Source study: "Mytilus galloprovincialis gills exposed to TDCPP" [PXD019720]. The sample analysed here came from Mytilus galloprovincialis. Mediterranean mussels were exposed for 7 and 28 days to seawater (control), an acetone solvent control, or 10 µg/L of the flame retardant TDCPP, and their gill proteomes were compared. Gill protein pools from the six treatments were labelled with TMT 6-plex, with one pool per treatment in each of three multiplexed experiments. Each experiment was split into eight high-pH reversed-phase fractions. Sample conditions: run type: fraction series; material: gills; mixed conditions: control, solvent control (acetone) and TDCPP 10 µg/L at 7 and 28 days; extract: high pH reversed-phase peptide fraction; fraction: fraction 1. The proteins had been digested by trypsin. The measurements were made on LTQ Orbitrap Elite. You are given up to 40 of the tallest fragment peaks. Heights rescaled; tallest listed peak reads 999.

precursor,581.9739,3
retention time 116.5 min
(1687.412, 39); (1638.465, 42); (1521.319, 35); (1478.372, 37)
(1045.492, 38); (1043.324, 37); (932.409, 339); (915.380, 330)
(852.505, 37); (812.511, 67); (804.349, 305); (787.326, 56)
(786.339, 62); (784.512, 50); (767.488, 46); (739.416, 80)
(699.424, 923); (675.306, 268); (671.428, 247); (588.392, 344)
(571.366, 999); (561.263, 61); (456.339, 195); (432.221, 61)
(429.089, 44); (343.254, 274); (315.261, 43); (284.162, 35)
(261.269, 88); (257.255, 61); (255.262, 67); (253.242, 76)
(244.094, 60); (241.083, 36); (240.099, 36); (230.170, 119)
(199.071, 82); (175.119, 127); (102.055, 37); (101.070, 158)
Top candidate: (tmt)-LLDQIQENEQER - 99%
Modifications: a TMT 6/10/11-plex tag on the N-terminus
Precursor error: -0.2 ppm
Cleavages seen: 10 of 11
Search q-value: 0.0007
From protein: Cilia- and flagella-associated protein 45 (MGAL_10B036346, A0A8B6EZW6)
Taxon: Mytilus galloprovincialis
Labelled peaks:
(1687.412, 39) ?; (1638.465, 42) ?; (1521.319, 35) ?; (1478.372, 37) ?
(1045.492, 38) y8; (1043.324, 37) ?; (932.409, 339) y7; (915.380, 330) y7-NH3
(852.505, 37) ?; (812.511, 67) b5; (804.349, 305) y6; (787.326, 56) y6-NH3
(786.339, 62) y6-H2O; (784.512, 50) a5; (767.488, 46) ?; (739.416, 80) ?
(699.424, 923) b4; (675.306, 268) y5; (671.428, 247) a4; (588.392, 344) ?
(571.366, 999) b3; (561.263, 61) y4; (456.339, 195) b2; (432.221, 61) y3
(429.089, 44) ?; (343.254, 274) b1; (315.261, 43) a1; (284.162, 35) ?
(261.269, 88) ?; (257.255, 61) ?; (255.262, 67) ?; (253.242, 76) ?
(244.094, 60) internal DQ; (241.083, 36) ?; (240.099, 36) ?; (230.170, 119) tag ion
(199.071, 82) ?; (175.119, 127) y1; (102.055, 37) E immonium; (101.070, 158) Q immonium